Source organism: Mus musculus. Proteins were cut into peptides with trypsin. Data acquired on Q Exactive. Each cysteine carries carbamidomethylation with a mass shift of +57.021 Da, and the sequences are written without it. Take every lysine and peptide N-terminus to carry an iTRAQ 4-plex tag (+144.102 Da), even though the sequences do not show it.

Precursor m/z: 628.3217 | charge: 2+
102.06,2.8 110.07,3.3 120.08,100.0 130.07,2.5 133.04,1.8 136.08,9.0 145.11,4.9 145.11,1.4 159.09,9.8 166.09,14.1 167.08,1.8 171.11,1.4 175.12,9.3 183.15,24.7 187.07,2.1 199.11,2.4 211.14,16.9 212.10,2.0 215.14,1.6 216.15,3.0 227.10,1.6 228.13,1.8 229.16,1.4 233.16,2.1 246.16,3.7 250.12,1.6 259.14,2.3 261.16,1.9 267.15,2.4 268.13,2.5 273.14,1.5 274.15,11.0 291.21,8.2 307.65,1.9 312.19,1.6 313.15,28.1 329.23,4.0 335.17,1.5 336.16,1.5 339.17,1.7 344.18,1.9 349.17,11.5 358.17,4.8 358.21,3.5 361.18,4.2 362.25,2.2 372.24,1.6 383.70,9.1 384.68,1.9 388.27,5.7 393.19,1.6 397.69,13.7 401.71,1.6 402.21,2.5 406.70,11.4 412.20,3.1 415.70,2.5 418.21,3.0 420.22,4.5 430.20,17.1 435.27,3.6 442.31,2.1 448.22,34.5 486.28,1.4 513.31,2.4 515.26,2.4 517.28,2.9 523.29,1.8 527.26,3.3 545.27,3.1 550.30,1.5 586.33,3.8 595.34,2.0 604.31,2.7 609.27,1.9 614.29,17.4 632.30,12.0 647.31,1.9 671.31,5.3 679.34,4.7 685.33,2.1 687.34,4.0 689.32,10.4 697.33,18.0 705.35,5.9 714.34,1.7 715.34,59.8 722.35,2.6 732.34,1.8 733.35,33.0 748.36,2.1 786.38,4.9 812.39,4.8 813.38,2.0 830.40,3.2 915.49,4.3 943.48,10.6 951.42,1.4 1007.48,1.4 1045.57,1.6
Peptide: ESSPSTPIFF
Certainty: 99%
Modified residues: only the fixed ones
Elemental formula: C56[13C]3H86N11[15N]O18
Mass error: +2.7 ppm
Explained intensity: 64%
Bonds covered: 9 of 9
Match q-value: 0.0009
Source protein: Dynein axonemal heavy chain 17 (Dnah17, Q69Z23)
Position in protein: 3852-3861
Species: Mus musculus
Cleavage: one end was not made by the enzyme
Ion assignments: immonium E (102.06), immonium F (120.08), intact tag (145.11), y1 (166.09), internal TP-CO (171.11), internal PI-CO (183.15), internal TP (199.11), internal PI (211.14), internal IF-CO (233.16), a1 (246.16), internal IF (261.16), b1 (274.15), internal TPI (312.19), y2 (313.15), internal PIF (358.21), b2 (361.18), a3 (420.22), b3-H2O (430.20), b3 (448.22), a4 (517.28), y4 (523.29), b4-H2O (527.26), b4 (545.27), a5 (604.31), b5-H2O (614.29), b5 (632.30), a6 (705.35), b6-H2O (715.34), b6 (733.35), b7-H2O (812.39), b7 (830.40), a8 (915.49), b8 (943.48)